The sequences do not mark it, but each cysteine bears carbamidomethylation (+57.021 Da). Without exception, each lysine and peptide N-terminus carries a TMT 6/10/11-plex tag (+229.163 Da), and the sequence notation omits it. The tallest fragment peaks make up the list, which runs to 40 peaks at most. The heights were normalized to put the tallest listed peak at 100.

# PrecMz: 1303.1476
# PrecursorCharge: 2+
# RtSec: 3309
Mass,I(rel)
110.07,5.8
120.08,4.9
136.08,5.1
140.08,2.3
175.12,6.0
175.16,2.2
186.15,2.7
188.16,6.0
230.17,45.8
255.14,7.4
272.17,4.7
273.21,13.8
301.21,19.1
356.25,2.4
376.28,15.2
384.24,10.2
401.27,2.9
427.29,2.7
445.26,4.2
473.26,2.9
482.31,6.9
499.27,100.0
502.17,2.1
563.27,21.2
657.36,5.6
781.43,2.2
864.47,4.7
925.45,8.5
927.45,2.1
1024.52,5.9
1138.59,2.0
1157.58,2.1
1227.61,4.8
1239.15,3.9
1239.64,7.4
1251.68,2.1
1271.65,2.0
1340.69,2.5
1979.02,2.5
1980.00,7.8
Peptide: AM[Oxidation]DPEAEVLLAYEM[Oxidation]NGQPLPR
Confidence in the match: 90%
PTMs: oxidation on M2 and oxidation on M14
Theoretical neutral mass: 2604.2767 Da
Share of listed intensity explained: 75%
Bond coverage: 6 of 20
From protein: Sulfite oxidase, mitochondrial (Suox, Q8R086)
Residues: 340-360
Measured neutral mass: 2604.281 Da
Order not fixed by the main ion series: M2-D3, P4-M14, N15-Q17, P18-L19
Peak assignments:
* 175.12 = y1
* 272.17 = y2
* 482.31 = y4
* 781.43 = y7
* 301.21 = b1
* 563.27 = b3
* 255.14 = y2-17
* 864.47 = y8-64
* 1227.61 = y11-64
* 1340.69 = y12-64
* 1979.02 = y18-64
* 384.24 = b2-64
* 499.27 = b3-64
* 925.45 = b7-64
* 1024.52 = b8-64
* 273.21 = a1
* 136.08 = immonium Y
* 230.17 = whole tag

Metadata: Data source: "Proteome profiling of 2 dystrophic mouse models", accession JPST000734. Species sampled: Mus musculus. Conditions of this sample: strain: C57BL/6 background; material: tibialis anterior muscle; health: mixed: healthy and Duchenne muscular dystrophy models; multiplexed genotypes: wild type, mdx, mdx52 (3 mice each); fraction: IEF fraction 14. Digested with trypsin. Note that the data were acquired on Q Exactive with HCD fragmentation.